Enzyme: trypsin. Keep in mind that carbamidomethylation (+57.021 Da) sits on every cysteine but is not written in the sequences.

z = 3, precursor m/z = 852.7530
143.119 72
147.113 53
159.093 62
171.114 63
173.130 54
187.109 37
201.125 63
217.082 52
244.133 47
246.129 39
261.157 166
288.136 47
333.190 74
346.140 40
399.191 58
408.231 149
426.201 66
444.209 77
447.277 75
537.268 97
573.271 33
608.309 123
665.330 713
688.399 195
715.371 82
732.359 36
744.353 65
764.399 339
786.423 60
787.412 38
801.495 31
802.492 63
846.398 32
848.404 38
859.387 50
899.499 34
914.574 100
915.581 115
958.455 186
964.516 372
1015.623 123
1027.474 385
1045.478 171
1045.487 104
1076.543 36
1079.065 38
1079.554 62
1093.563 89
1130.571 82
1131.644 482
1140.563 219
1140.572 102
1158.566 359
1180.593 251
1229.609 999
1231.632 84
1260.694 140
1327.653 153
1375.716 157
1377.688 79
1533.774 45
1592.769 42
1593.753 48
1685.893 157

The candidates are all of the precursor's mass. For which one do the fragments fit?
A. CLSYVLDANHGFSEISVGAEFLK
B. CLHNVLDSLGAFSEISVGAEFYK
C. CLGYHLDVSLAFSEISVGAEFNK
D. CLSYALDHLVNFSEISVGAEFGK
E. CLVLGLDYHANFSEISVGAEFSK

Final answer: C, CLGYHLDVSLAFSEISVGAEFNK.

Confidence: confident
Fragment matches:
147.11 → y1
173.13 → internal SL-CO
187.11 → internal VS
201.13 → internal SL
217.08 → internal SE
244.13 → y2-NH3
246.13 → a2
261.16 → y2
408.23 → y3
537.27 → y4
608.31 → y5
665.33 → y6
732.36 → b13 2+
744.35 → b6
764.40 → y7
859.39 → b7
958.46 → b8
964.52 → y9
1027.47 → b9-H2O
1045.48 → b9
1076.54 → y10-NH3
1093.56 → y10
1130.57 → a10
1140.56 → b10-H2O
1158.57 → b10
1180.59 → y11
1229.61 → b11
1327.65 → y12
1592.77 → b14
Probable co-eluting peptide: GLGTDEDTLIEILASR, charge 2, m/z 851.95; its peaks: b2 171.11, y3 333.19, b5 444.21, y6 688.40, y8 914.57, y9 1015.62